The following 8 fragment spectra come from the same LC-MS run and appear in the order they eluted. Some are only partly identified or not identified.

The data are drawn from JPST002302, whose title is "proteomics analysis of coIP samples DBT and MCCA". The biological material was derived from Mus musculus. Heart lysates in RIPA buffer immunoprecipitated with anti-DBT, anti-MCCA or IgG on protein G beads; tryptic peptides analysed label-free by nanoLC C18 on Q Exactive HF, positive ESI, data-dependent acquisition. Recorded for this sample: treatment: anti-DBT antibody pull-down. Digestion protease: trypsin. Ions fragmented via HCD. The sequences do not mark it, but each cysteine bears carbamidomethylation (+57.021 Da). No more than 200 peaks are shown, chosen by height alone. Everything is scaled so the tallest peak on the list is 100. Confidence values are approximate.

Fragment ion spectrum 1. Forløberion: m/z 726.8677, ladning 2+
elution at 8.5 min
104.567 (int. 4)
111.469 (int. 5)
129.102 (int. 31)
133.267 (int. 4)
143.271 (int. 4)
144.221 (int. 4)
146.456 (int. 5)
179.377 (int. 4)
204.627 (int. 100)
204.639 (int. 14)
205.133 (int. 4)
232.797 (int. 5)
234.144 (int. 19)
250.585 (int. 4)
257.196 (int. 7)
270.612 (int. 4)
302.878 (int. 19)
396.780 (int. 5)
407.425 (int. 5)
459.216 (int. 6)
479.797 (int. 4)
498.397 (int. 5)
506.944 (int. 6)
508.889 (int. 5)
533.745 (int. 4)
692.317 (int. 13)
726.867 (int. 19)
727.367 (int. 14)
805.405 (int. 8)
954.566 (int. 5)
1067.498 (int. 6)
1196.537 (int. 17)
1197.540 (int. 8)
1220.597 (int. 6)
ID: KKEFDISQ(+0.98)QNSK
Assignment confidence: uncertain, 40%
Next best: KKEFDISQQN(+0.98)SK (outside chance, 35%); KKEFDISQQ(+0.98)NSK (outside chance, 15%)
From protein: Myosin-6 (Myh6, Q02566)
Fragment assignments (best match): 129.102 [y_1-H2O] | 234.144 [y_2] | 257.196 [b_2] | 459.216 [y_4-NH3] | 692.317 [y_6] | 726.867 [precursor²⁺] | 727.367 [precursor²⁺ M+1] | 805.405 [y_7] | 1067.498 [y_9] | 1196.537 [y_10] | 1197.540 [y_10 M+1]

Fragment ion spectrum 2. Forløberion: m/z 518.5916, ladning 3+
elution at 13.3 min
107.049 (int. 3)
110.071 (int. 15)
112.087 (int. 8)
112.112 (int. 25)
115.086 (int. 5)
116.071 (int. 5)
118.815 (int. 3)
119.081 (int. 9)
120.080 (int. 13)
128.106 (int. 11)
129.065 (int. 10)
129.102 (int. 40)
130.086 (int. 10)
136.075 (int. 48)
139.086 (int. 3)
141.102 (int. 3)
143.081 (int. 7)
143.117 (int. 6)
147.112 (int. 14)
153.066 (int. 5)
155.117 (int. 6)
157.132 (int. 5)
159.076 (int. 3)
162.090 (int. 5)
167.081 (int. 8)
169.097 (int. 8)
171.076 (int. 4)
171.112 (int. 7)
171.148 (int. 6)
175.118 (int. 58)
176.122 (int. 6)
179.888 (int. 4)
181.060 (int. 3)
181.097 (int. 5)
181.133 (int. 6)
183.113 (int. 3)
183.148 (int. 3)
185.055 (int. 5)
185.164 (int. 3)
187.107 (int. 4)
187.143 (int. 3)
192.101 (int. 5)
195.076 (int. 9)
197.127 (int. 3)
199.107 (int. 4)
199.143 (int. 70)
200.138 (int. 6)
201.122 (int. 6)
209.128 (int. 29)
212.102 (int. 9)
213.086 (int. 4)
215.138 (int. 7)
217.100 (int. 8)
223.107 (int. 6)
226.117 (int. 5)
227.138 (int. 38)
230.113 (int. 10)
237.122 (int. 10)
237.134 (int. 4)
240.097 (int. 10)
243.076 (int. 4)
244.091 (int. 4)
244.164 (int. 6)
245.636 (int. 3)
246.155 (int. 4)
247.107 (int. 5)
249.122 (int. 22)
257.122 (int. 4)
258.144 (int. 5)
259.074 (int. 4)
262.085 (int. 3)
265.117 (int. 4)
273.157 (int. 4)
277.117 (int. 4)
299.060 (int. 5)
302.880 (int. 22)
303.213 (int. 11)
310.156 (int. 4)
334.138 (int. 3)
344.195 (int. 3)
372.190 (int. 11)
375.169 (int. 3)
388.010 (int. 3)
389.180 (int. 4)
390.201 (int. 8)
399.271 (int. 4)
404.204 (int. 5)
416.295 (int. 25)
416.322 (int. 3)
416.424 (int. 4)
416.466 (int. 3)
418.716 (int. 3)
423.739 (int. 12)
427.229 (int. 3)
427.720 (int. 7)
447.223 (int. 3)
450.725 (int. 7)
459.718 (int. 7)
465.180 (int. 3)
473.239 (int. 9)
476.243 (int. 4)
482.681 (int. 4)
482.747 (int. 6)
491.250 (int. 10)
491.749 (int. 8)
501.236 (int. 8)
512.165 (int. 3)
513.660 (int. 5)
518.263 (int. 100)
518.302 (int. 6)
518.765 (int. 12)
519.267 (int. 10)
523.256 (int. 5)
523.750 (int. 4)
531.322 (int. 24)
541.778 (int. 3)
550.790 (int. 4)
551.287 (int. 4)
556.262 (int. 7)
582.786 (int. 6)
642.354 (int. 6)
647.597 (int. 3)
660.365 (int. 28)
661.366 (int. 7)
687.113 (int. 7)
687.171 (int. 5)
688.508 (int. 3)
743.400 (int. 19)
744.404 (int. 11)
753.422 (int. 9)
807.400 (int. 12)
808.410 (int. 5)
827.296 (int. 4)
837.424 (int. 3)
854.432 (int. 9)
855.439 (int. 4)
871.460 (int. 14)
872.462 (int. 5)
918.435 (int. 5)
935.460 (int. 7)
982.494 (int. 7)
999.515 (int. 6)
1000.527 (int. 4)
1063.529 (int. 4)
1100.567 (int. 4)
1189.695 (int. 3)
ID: (+26.02)-LSYTQQM(+15.99)EDLKR
Assignment confidence: probable, 85%
Next best: none close
Explained intensity: 44%
From protein: Myosin-6 (Myh6, Q02566)
Fragment assignments: 112.087 [Imm-R-NH3] | 112.112 [a_1] | 136.075 [Imm-Y] | 175.118 [y_1] | 176.122 [y_1 M+1] | 199.143 [a_2] | 200.138 [y_3-NH3²⁺] | 209.128 [b_2-H2O] | 212.102 [internal TQ-H2O] | 227.138 [b_2] | 230.113 [internal TQ] | 237.122 [internal YT-CO] | 247.107 [internal YT-H2O] | 257.122 [internal QQ] | 265.117 [internal YT] | 372.190 [b_3-H2O] | 390.201 [b_3] | 399.271 [y_3-NH3] | 404.204 [y_6²⁺] | 416.295 [y_3] | 459.718 [y_7-NH3²⁺] | 473.239 [b_4-H2O] | 491.250 [b_4] | 523.256 [y_8-H2O²⁺] | 523.750 [y_8-NH3²⁺] | 531.322 [y_4] | 550.790 [y_9-CH4SO²⁺] | 551.287 [y_9-CH4SO²⁺ M+1] | 582.786 [y_9²⁺] | 642.354 [y_5-H2O] | 660.365 [y_5] | 661.366 [y_5 M+1] | 743.400 [y_6-CH4SO] | 744.404 [y_6-CH4SO M+1] | 807.400 [y_6] | 808.410 [y_6 M+1] | 871.460 [y_7-CH4SO] | 872.462 [y_7-CH4SO M+1] | 918.435 [y_7-NH3] | 935.460 [y_7] | 999.515 [y_8-CH4SO] | 1100.567 [y_9-CH4SO]

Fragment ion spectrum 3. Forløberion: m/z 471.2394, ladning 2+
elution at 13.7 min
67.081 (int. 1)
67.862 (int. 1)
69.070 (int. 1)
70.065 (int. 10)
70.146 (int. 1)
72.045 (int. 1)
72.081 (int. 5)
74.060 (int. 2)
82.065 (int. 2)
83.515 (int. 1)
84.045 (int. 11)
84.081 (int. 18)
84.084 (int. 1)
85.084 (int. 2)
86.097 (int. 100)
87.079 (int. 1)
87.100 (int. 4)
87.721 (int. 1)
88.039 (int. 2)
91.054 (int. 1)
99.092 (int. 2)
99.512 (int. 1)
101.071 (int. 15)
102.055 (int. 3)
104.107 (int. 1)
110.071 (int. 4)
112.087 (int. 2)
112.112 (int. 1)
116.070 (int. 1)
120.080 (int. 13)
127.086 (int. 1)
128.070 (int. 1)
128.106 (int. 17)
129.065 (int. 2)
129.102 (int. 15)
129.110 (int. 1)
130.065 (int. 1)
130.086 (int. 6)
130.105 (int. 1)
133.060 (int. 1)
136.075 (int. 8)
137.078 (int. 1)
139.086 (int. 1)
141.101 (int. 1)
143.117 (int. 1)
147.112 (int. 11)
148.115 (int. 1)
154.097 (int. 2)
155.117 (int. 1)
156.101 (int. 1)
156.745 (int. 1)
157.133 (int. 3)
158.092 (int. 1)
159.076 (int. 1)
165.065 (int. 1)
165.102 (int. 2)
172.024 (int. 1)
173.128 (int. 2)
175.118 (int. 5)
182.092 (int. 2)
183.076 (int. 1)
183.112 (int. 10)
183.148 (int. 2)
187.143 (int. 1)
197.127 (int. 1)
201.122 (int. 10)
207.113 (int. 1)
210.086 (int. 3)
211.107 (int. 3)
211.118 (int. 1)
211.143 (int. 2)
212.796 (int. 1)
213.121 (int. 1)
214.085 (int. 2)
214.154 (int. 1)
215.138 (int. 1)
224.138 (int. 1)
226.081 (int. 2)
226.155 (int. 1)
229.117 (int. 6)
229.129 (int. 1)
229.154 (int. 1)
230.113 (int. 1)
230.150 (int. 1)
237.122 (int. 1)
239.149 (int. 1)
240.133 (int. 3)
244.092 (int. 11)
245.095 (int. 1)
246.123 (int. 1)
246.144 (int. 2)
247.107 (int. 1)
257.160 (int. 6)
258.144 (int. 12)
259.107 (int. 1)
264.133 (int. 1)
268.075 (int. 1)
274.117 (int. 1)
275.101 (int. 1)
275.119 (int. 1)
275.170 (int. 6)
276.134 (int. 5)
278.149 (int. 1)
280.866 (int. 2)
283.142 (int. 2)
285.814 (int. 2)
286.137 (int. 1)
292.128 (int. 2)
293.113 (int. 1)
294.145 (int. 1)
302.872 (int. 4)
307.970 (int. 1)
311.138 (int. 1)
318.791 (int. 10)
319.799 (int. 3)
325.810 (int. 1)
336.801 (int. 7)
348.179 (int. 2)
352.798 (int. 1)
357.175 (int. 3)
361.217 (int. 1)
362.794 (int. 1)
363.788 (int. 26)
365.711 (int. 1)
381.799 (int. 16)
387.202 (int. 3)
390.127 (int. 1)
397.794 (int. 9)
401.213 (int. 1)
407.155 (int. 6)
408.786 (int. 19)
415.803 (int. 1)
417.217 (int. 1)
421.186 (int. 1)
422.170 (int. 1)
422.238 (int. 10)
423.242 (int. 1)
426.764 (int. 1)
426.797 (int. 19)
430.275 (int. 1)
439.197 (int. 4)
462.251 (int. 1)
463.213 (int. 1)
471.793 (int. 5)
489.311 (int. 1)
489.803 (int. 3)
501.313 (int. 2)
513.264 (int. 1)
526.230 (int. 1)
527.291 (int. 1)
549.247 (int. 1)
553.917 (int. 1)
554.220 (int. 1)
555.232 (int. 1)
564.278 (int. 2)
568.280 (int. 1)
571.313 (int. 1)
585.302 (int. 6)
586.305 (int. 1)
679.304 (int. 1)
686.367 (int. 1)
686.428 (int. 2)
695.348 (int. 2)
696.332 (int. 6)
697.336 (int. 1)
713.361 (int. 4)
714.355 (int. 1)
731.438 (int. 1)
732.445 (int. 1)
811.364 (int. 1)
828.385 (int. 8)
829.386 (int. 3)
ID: LN(+0.98)QYFQK
Assignment confidence: secure, 99%
Next best: none close
Explained intensity: 48%
From protein: ATP-dependent RNA helicase A (Dhx9, O70133)
Fragment assignments: 84.045 [Imm-Q-NH3] | 84.081 [Imm-K-NH3] | 85.084 [Imm-K-NH3 M+1] | 86.097 [Imm-L/I] | 87.100 [Imm-L/I M+1] | 101.071 [Imm-Q] | 120.080 [Imm-F] | 129.102 [y_1-H2O] | 130.086 [y_1-NH3] | 136.075 [Imm-Y] | 137.078 [Imm-Y M+1] | 147.112 [y_1] | 148.115 [y_1 M+1] | 201.122 [a_2] | 211.107 [b_2-H2O] | 229.117 [b_2] | 257.160 [y_2-H2O] | 258.144 [y_2-NH3] | 275.170 [y_2] | 357.175 [b_3] | 407.155 [internal N(+0.98)QY] | 422.238 [y_3] | 423.242 [y_3 M+1] | 439.197 [internal QYF] | 554.220 [internal N(+0.98)QYF] | 568.280 [y_4-NH3] | 585.302 [y_4] | 586.305 [y_4 M+1] | 696.332 [y_5-NH3] | 697.336 [y_5-NH3 M+1] | 713.361 [y_5] | 811.364 [y_6-NH3] | 828.385 [y_6] | 829.386 [y_6 M+1]

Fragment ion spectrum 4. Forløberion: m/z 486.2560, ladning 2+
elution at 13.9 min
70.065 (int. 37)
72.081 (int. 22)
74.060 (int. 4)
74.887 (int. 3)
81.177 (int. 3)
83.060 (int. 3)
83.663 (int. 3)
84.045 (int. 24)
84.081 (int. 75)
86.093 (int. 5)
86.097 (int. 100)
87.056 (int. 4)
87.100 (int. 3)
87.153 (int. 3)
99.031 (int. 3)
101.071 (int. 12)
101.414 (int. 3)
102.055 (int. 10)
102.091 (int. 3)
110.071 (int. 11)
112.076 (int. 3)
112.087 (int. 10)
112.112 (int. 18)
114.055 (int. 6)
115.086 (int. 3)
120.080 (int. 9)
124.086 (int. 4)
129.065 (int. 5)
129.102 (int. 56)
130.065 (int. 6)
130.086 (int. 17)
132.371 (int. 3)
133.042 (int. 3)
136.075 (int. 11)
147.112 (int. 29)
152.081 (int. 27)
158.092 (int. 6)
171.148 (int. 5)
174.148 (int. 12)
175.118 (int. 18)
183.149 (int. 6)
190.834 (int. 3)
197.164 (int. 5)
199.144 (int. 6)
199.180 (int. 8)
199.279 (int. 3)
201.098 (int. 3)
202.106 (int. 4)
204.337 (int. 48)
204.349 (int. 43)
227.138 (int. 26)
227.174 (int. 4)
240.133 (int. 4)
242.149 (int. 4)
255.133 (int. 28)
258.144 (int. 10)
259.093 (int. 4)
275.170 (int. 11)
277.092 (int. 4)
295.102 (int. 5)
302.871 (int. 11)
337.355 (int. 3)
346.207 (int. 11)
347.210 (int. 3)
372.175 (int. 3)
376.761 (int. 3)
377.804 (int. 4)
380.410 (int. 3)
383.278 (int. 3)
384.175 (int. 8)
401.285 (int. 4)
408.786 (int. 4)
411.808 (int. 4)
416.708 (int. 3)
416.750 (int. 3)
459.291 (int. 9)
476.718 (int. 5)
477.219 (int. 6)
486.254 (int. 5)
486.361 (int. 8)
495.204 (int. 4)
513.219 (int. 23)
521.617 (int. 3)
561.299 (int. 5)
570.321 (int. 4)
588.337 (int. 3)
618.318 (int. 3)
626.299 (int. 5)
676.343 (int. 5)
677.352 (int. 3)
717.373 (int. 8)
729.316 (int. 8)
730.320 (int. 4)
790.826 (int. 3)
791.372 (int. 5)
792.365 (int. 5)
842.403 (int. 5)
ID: (+26.02)-LDEEIAQK
Assignment confidence: probable, 90%
Next best: none close
Explained intensity: 50%
From protein: Myosin-11 (Myh11, O08638)
Fragment assignments: 84.045 [Imm-E-H2O] | 84.081 [Imm-K-NH3] | 86.097 [Imm-L/I] | 87.100 [Imm-L/I M+1] | 101.071 [Imm-Q] | 102.055 [Imm-E] | 112.112 [a_1] | 129.102 [y_1-H2O] | 130.086 [y_1-NH3] | 147.112 [y_1] | 227.138 [a_2] | 255.133 [b_2] | 258.144 [y_2-NH3] | 275.170 [y_2] | 346.207 [y_3] | 347.210 [y_3 M+1] | 372.175 [internal EEI] | 384.175 [b_3] | 416.708 [y_7²⁺] | 459.291 [y_4] | 486.254 [precursor²⁺] | 495.204 [b_4-H2O] | 513.219 [b_4] | 570.321 [y_5-H2O] | 588.337 [y_5] | 626.299 [b_5] | 717.373 [y_6]

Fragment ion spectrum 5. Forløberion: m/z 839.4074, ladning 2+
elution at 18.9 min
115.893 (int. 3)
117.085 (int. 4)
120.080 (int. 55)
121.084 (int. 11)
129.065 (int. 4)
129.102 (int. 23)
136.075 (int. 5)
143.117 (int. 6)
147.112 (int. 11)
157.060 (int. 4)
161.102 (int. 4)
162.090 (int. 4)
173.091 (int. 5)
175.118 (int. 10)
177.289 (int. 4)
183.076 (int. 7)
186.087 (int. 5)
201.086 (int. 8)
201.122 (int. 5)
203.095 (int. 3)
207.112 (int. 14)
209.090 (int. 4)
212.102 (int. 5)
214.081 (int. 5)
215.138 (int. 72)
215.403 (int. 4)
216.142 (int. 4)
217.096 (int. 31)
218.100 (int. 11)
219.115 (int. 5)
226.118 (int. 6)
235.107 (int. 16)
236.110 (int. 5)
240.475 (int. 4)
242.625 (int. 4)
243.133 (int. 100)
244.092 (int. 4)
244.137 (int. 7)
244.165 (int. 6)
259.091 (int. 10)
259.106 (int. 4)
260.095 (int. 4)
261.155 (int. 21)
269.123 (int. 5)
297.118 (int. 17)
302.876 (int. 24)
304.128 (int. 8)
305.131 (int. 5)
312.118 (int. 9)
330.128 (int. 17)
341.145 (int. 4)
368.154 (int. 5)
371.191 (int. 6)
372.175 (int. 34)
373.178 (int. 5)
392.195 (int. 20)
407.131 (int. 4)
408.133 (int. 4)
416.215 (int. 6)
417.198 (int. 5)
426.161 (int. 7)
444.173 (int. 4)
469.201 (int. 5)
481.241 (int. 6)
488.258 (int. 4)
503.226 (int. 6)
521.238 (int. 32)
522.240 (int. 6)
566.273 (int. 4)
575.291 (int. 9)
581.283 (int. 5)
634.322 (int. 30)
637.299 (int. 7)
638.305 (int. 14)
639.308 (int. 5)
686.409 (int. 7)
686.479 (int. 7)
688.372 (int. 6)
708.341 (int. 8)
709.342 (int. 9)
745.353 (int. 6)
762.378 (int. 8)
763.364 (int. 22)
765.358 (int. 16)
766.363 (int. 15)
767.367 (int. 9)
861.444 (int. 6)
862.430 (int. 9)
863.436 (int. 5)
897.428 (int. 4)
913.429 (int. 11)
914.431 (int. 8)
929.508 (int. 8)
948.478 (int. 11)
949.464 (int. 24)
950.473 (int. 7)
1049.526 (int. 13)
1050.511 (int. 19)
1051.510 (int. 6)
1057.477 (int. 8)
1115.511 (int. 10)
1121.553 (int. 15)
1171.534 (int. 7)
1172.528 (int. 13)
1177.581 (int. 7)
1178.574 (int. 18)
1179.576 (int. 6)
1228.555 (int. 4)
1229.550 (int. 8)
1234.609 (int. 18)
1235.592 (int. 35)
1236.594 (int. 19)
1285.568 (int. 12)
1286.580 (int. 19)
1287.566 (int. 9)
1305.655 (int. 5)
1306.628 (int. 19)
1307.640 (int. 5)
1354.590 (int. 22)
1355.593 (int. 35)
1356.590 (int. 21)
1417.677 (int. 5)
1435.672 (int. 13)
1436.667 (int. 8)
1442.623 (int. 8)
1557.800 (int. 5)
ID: LEEAGGATSVQ(+0.98)IEMNK
Assignment confidence: probable, 90%
Next best: none close
Explained intensity: 47%
Fragment assignments: 129.065 [internal AG] | 129.102 [y_1-H2O] | 147.112 [y_1] | 173.091 [internal AT] | 183.076 [internal EA-H2O] | 186.087 [internal AGG] | 201.086 [internal EA] | 215.138 [a_2] | 216.142 [a_2 M+1] | 243.133 [b_2] | 244.137 [b_2 M+1] | 259.091 [internal EE] | 260.095 [internal EE M+1] | 261.155 [y_2] | 312.118 [internal EEA-H2O] | 330.128 [internal EEA] | 372.175 [b_3] | 373.178 [b_3 M+1] | 392.195 [y_3] | 417.198 [internal TSVQ(+0.98)] | 503.226 [y_4-H2O] | 521.238 [y_4] | 522.240 [y_4 M+1] | 634.322 [y_5] | 745.353 [y_6-H2O] | 763.364 [y_6] | 862.430 [y_7] | 863.436 [y_7 M+1] | 897.428 [b_10-H2O] | 949.464 [y_8] | 950.473 [y_8 M+1] | 1050.511 [y_9] | 1051.510 [y_9 M+1] | 1121.553 [y_10] | 1178.574 [y_11] | 1179.576 [y_11 M+1] | 1235.592 [y_12] | 1236.594 [y_12 M+1] | 1306.628 [y_13] | 1307.640 [y_13 M+1] | 1435.672 [y_14] | 1436.667 [y_14 M+1]

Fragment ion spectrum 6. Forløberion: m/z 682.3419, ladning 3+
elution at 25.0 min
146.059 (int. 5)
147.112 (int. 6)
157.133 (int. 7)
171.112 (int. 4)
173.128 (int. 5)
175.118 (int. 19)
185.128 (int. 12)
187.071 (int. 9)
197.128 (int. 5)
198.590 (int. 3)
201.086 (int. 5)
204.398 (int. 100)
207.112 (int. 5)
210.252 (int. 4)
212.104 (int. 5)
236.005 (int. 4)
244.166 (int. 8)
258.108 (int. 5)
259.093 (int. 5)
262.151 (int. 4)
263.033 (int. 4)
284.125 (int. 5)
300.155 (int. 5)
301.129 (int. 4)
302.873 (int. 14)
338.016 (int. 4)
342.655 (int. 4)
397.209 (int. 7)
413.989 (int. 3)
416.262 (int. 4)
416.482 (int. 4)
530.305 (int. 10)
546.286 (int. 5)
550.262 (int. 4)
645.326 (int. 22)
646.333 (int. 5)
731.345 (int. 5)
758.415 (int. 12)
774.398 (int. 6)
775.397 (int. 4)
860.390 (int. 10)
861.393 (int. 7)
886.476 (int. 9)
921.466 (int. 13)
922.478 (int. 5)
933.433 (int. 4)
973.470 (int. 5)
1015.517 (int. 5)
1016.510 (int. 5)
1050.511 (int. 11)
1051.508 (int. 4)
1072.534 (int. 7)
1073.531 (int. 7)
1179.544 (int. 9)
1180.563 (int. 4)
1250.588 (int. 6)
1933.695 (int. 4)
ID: KHADSVAELGEQIDNLQR with a sodium ion in place of a proton (+21.982 Da) (unlocalised)
Assignment confidence: probable, 90%
Next best: none close
Fragment assignments: 175.118 [y_1] | 300.155 [internal VAE] | 416.262 [y_3] | 530.305 [y_4] | 645.326 [y_5] | 646.333 [y_5 M+1] | 731.345 [b_7] | 758.415 [y_6] | 860.390 [b_8] | 861.393 [b_8 M+1] | 886.476 [y_7] | 973.470 [b_9] | 1015.517 [y_8] | 1072.534 [y_9] | 1073.531 [y_9 M+1]

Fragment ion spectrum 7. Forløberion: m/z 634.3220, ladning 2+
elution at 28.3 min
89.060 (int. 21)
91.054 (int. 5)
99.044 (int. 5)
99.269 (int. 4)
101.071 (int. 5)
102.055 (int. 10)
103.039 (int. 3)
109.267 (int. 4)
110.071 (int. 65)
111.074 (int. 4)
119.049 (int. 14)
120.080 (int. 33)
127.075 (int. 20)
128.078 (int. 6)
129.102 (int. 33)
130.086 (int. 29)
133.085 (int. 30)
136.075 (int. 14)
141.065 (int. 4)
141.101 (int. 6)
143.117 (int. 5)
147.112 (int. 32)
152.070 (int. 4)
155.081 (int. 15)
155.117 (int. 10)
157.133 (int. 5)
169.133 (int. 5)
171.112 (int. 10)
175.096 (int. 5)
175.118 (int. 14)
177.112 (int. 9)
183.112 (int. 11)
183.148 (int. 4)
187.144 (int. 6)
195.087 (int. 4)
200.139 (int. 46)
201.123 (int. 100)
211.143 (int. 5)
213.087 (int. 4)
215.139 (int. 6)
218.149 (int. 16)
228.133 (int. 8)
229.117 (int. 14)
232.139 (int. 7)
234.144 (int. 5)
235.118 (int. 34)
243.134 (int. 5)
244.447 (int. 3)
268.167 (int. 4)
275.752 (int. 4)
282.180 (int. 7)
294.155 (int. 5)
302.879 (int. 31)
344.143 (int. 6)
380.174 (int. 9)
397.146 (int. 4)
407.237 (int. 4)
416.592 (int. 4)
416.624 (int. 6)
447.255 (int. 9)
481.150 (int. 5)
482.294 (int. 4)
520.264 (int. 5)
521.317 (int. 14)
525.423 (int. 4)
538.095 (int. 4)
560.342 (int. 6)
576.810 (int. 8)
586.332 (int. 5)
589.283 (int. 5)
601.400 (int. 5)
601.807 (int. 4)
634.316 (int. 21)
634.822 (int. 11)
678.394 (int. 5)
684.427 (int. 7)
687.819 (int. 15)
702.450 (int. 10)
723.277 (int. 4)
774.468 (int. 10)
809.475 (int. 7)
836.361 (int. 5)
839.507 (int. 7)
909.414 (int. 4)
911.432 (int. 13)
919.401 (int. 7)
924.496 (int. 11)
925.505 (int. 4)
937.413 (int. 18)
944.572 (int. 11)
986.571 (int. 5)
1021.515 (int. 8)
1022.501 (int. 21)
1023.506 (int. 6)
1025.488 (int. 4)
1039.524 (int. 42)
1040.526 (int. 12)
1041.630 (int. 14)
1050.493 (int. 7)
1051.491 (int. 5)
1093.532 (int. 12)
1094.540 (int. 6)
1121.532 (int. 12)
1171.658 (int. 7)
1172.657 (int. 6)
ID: DIDDLELTLAK with a sodium ion in place of a proton (+21.982 Da) (unlocalised)
Assignment confidence: probable, 90%
Next best: none close
Fragment assignments: 102.055 [Imm-E] | 129.102 [y_1-H2O] | 130.086 [y_1-NH3] | 147.112 [y_1] | 200.139 [y_2-H2O] | 201.123 [a_2] | 218.149 [y_2] | 229.117 [b_2] | 344.143 [b_3] | 481.150 [b_4] | 520.264 [y_9²⁺] | 576.810 [y_10²⁺] | 634.316 [precursor²⁺] | 634.822 [precursor²⁺ M+1] | 723.277 [b_6] | 836.361 [b_7] | 909.414 [a_8] | 919.401 [b_8-H2O] | 924.496 [y_8] | 925.505 [y_8 M+1] | 937.413 [b_8] | 1021.515 [y_9-H2O] | 1022.501 [y_9-NH3] | 1023.506 [y_9-NH3 M+1] | 1039.524 [y_9] | 1040.526 [y_9 M+1] | 1050.493 [b_9] | 1051.491 [b_9 M+1] | 1093.532 [a_10] | 1094.540 [a_10 M+1] | 1121.532 [b_10]

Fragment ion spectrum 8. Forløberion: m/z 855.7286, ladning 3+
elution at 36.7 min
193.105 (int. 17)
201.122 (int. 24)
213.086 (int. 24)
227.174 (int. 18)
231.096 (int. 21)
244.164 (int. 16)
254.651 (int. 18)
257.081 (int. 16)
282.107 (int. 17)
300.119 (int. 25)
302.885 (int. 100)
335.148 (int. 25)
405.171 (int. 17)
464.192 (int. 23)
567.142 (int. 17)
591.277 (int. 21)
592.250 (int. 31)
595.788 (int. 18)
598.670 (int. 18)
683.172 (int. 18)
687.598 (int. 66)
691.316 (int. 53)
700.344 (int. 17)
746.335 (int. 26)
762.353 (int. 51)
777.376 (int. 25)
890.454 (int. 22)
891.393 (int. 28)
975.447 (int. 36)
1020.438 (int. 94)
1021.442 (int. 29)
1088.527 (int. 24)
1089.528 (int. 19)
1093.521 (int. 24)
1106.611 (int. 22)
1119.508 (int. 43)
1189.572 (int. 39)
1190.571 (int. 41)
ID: (+42.01)-KMESDLTQLQTEVEEAVQECR
Assignment confidence: favoured, 75%
Next best: none close
Fragment assignments: 335.148 [y_2] | 464.192 [y_3] | 592.250 [y_4] | 691.316 [y_5] | 746.335 [b_6] | 762.353 [y_6] | 891.393 [y_7] | 975.447 [b_8] | 1020.438 [y_8] | 1021.442 [y_8 M+1] | 1088.527 [b_9] | 1089.528 [b_9 M+1] | 1119.508 [y_9]